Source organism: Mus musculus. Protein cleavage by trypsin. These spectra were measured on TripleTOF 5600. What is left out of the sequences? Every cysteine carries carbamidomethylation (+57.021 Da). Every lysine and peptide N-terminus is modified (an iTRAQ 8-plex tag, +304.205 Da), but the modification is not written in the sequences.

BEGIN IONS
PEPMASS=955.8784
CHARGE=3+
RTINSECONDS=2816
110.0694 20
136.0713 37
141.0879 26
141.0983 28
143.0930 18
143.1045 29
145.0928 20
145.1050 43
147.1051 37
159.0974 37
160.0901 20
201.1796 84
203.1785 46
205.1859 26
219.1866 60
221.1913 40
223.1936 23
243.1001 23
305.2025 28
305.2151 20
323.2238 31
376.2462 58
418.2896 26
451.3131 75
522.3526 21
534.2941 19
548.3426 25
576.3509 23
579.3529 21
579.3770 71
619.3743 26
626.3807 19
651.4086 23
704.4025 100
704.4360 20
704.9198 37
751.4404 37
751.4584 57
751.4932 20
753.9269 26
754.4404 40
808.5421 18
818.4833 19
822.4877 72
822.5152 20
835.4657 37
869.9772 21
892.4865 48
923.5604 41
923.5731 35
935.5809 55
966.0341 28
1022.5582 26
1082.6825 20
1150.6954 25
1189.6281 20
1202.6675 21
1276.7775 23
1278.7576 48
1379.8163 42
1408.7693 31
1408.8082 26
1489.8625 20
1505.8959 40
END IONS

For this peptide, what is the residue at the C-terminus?
The residue is lysine (K).

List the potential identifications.
AKDINQEVYNFLATAGAK (confidence 99%)

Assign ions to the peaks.
b1	376.2462
y1	451.3131
y2	522.3526
y3	579.3770
b7 2+	704.4025
y5	751.4584
b8 2+	753.9269
b2	808.5421
y6	822.4877
b9 2+	835.4657
b10 2+	892.4865
b3	923.5731
y7	935.5809
b11 2+	966.0341
b12 2+	1022.5582
b5	1150.6954
b6	1278.7576
b8-NH3	1489.8625

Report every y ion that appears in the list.
y1, y2, y3, y5, y6 and y7.

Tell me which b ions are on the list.
b1, b2, b3, b5, b6, b7, b8, b9, b10, b11 and b12.

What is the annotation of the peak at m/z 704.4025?
m/z 704.4025 corresponds to b7 2+, i.e. the first 7 residues (AKDINQE), charge 2+.

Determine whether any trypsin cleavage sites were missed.
Count: 1. Location: after K2.